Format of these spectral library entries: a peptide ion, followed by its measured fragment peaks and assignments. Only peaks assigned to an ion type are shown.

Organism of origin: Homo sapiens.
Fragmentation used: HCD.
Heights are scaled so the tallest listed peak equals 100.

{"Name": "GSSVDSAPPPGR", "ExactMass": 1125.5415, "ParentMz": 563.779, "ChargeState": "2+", "mz": [145.0606, 159.1129, 175.1187, 187.1075, 214.0825, 232.0939, 302.1345, 313.1496, 329.1941, 426.2457, 428.1838, 446.1927, 506.2802, 523.2986, 586.2568, 594.3323, 681.3657, 778.3988, 796.3947, 895.4677], "rel_int": [3, 5, 4, 5, 21, 5, 9, 8, 5, 12, 3, 3, 4, 100, 4, 14, 21, 3, 51, 6], "ann": ["b2+", "int(SV-CO)", "y1+", "int(SV)", "b3-H2O+", "b3+", "int(SVD)", "b4-H2O+", "y3+", "y4+", "b5-H2O+", "b5+", "y5-NH3+", "y5+", "b7-H2O+", "y6+", "y7+", "y8-H2O+", "y8+", "y9+"]}
Reliability: 0.99

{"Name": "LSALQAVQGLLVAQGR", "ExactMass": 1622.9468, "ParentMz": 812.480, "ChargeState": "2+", "mz": [175.1182, 183.1127, 185.1285, 201.1237, 232.1403, 242.1499, 254.1499, 272.1606, 299.1699, 313.1877, 357.2505, 360.1977, 385.2469, 400.2197, 431.2363, 513.2961, 530.3043, 584.3400, 643.3846, 683.4033, 924.5289, 941.5553, 964.5568, 1040.6146, 1111.6597, 1239.7125], "rel_int": [5, 8, 5, 11, 8, 19, 31, 31, 5, 20, 6, 10, 6, 7, 29, 6, 20, 7, 33, 6, 18, 100, 8, 77, 87, 39], "ann": ["y1+", "b2-H2O+", "int(AL)", "b2+", "y2+", "int(LQ)", "b3-H2O+", "b3+", "int(QAV)", "int(ALQ)", "a4+", "y3+", "b4+", "int(SALQ)", "y4+", "b5+", "y5+", "b6+", "y6+", "b7+", "y9-NH3+", "y9+", "b10-NH3+", "y10+", "y11+", "y12+"]}
Reliability: 0.99

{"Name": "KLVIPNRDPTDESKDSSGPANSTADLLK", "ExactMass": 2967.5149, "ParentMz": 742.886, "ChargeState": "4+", "mz": [129.1023, 130.0864, 147.1129, 225.1600, 242.1866, 260.1964, 313.2602, 323.2438, 324.2279, 341.2549, 373.2803, 426.3416, 431.2390, 454.3393, 483.2316, 515.2827, 559.3414, 660.3852, 733.3836, 747.4265, 839.0684, 861.4678], "rel_int": [100, 12, 32, 6, 13, 20, 6, 8, 10, 12, 10, 9, 6, 16, 10, 12, 7, 6, 7, 14, 15, 20], "ann": ["y1-H2O+", "y1-NH3+", "y1+", "b2-NH3+", "b2+", "y2+", "a3+", "b3-H2O+", "b3-NH3+", "b3+", "y3+", "a4+", "y8++", "b4+", "int(PNRD)", "y10++", "y5+", "y6+", "b13++", "y7+", "y24+++", "y8+"]}
Reliability: 0.99

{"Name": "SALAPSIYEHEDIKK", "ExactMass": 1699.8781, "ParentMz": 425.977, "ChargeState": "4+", "mz": [129.1026, 130.0864, 131.0817, 136.0759, 147.1131, 157.1336, 159.0769, 167.0816, 173.1285, 185.0924, 185.1287, 201.1236, 267.1095, 272.1608, 275.2081, 343.1967, 382.1355, 385.2141, 388.2935, 440.7282, 453.5710, 531.2679, 587.8085, 631.3275, 632.3560, 679.8516, 680.3541, 769.4176, 880.4464, 898.4626, 1061.5291], "rel_int": [99, 32, 100, 62, 59, 44, 50, 8, 21, 26, 27, 10, 10, 87, 19, 46, 21, 45, 27, 9, 34, 89, 18, 37, 30, 24, 31, 30, 9, 31, 27], "ann": ["y1-H2O+", "y1-NH3+", "a2+", "Y immonium", "y1+", "int(AL-CO)", "b2+", "int(PS-H2O)", "int(SI-CO)", "int(PS)", "int(AL)", "int(SI)", "int(EH)", "b3+", "y2+", "b4+", "int(HED)", "y6++", "y3+", "y7-H2O++", "y11+++", "y8++", "y9++", "y10++", "y5+", "y11++", "y11++ 13C", "y6+", "y7-H2O+", "y7+", "y8+"]}
Reliability: 0.99